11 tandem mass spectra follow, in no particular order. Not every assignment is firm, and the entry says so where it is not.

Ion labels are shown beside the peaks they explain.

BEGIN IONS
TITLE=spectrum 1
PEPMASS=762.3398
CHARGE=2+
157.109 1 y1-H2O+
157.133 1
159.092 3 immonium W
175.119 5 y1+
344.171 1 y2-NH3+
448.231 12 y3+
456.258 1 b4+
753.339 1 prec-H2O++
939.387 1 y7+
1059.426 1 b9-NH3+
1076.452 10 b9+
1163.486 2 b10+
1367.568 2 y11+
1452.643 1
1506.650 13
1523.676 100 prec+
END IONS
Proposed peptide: RGLEEMC[+71.0371]ADSWR
Assignment confidence: probable, 90%
Also possible: none found

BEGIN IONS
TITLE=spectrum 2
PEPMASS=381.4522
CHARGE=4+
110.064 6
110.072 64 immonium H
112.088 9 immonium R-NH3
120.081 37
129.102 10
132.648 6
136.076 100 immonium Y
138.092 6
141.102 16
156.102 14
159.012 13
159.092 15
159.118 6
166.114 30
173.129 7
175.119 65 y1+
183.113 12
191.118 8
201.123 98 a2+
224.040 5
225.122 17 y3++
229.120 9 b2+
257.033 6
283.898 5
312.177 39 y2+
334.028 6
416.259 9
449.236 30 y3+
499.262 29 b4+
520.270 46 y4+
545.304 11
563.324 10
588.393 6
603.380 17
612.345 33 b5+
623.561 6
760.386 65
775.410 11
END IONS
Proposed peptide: DLNRIDLYAHHR
Assignment confidence: confident, 99%
Also possible: none found

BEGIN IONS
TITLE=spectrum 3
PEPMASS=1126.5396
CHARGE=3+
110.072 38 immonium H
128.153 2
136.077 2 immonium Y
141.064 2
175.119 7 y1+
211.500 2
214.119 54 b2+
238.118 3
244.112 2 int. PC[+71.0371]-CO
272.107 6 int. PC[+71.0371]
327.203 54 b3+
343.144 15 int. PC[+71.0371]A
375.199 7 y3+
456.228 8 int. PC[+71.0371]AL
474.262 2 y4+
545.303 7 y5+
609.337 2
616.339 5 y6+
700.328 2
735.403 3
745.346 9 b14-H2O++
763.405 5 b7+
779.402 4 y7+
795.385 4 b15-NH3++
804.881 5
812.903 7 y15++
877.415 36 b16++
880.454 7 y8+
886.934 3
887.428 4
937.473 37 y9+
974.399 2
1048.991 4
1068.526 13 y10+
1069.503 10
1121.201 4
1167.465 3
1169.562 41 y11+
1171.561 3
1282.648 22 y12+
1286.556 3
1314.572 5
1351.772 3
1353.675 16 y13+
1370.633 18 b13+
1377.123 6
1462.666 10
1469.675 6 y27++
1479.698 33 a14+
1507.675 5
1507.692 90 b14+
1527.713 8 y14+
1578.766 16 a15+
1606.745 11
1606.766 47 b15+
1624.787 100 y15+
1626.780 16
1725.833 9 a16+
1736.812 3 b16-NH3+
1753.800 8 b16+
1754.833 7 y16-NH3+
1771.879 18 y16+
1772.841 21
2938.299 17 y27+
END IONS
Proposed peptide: VNLIGEHTDYNGGHVFPC[+71.0371]ALTMGTYAAVAER
Assignment confidence: probable, 90%
Also possible: none found

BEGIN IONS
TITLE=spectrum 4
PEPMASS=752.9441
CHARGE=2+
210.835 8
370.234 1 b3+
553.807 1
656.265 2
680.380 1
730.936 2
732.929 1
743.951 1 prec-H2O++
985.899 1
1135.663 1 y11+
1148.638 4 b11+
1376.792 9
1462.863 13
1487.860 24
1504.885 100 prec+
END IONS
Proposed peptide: RGRPVTGPGNRPLK
Assignment confidence: possible, 60%
Also possible: none found

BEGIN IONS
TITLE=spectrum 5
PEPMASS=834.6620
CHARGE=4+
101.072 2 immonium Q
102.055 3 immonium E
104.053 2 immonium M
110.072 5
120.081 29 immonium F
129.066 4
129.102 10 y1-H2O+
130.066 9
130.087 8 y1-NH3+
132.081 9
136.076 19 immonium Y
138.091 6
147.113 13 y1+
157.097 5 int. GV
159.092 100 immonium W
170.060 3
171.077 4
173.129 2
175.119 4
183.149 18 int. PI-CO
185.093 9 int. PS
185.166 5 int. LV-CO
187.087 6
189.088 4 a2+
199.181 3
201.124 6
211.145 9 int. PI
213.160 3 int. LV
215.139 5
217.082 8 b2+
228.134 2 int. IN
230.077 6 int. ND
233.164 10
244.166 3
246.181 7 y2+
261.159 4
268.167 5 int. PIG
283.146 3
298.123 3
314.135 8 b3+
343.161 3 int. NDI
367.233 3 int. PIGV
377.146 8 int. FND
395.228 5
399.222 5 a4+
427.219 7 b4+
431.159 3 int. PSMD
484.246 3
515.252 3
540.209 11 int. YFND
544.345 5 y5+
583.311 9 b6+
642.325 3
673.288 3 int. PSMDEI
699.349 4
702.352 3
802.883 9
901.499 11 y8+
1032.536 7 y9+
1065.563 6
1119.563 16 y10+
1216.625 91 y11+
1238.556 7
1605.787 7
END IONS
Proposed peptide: TDPIGVGKDGQNVYFNDIWPSMDEINALVK
Assignment confidence: probable, 90%
Also possible: none found

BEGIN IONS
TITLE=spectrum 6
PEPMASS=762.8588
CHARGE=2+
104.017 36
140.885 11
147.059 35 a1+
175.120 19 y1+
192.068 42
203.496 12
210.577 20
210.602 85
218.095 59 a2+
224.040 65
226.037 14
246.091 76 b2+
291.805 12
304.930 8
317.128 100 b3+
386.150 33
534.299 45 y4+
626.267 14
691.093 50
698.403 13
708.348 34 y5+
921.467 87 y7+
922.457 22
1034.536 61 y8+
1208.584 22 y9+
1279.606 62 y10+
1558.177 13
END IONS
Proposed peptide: C[+71.0371]AAC[+71.0371]INVC[+71.0371]PVYR
Assignment confidence: probable, 90%
Also possible: none found

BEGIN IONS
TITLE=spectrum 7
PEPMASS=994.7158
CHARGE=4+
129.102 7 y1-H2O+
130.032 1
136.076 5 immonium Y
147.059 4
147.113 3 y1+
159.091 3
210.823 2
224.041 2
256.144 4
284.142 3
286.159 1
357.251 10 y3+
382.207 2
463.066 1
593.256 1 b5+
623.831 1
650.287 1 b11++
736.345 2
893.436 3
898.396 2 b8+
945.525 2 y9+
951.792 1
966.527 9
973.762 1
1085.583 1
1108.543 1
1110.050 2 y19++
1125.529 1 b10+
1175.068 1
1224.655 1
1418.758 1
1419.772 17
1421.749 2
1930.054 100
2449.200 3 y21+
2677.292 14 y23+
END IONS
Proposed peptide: YDKGEAAYLNC[+71.0371]PMTEEEFDRFHEALTSAETVPLK
Assignment confidence: probable, 90%
Also possible: none found

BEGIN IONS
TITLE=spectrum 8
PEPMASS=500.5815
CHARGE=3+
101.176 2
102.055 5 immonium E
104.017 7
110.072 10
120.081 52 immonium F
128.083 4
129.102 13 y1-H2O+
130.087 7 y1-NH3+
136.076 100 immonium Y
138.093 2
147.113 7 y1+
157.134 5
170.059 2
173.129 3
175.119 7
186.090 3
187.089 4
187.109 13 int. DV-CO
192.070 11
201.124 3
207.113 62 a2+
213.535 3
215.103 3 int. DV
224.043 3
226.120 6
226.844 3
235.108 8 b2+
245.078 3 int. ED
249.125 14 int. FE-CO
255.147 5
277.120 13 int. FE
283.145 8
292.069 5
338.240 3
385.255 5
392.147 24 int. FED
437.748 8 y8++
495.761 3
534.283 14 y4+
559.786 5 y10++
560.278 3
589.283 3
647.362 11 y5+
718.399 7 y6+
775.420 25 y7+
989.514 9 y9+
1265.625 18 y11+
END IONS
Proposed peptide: AYFEDVGALGC[+71.0371]RK
Assignment confidence: probable, 90%
Also possible: none found

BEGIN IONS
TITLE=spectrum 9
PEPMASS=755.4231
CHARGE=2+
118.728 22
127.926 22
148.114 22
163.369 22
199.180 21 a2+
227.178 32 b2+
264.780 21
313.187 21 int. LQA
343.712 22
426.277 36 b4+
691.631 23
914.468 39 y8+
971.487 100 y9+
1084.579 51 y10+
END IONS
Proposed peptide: ILQALGEAGKQPER
Assignment confidence: probable, 90%
Also possible: none found

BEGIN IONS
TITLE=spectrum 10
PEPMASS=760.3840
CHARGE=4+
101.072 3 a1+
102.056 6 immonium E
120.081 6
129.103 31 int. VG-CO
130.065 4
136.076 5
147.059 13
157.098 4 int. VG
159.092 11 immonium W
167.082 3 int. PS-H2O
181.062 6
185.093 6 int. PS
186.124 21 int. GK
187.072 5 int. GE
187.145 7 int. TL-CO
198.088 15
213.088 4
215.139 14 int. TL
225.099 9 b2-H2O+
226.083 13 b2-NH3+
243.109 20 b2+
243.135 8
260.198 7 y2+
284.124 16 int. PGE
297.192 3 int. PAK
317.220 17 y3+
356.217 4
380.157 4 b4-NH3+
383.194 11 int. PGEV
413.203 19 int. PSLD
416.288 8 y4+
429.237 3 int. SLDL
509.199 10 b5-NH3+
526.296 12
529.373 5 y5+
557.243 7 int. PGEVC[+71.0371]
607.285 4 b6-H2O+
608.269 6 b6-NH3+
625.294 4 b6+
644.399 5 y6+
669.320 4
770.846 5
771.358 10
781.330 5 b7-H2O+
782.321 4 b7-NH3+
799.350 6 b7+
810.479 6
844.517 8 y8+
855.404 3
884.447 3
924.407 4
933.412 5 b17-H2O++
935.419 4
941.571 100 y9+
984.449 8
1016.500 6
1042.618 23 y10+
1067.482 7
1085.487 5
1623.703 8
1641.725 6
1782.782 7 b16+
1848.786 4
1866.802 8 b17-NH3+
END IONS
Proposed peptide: QNPGEVC[+71.0371]PAKWEEGGETLTPSLDLVGKI
Assignment confidence: probable, 90%
Also possible: none found

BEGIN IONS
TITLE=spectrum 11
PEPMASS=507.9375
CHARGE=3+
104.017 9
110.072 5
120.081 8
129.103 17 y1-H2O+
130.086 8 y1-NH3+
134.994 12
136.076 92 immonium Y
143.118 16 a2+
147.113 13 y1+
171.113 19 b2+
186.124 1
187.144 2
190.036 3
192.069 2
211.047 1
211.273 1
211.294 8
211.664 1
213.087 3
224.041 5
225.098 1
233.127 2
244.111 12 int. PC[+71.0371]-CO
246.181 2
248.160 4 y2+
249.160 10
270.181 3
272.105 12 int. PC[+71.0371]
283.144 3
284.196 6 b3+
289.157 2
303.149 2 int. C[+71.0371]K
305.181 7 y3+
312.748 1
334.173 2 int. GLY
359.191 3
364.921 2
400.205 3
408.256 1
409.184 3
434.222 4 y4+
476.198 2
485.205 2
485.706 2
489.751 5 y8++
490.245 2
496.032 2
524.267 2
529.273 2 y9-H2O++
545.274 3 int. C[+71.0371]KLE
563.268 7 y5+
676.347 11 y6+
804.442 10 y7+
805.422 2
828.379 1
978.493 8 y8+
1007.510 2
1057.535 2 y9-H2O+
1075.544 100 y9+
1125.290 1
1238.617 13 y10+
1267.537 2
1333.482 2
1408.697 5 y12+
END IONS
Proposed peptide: LGLYPC[+71.0371]KLEEGTK
Assignment confidence: probable, 90%
Also possible: none found

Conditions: The sample under study is from Bacillus subtilis subsp. subtilis str. 168. Digestion was done with trypsin. Measured on Q Exactive.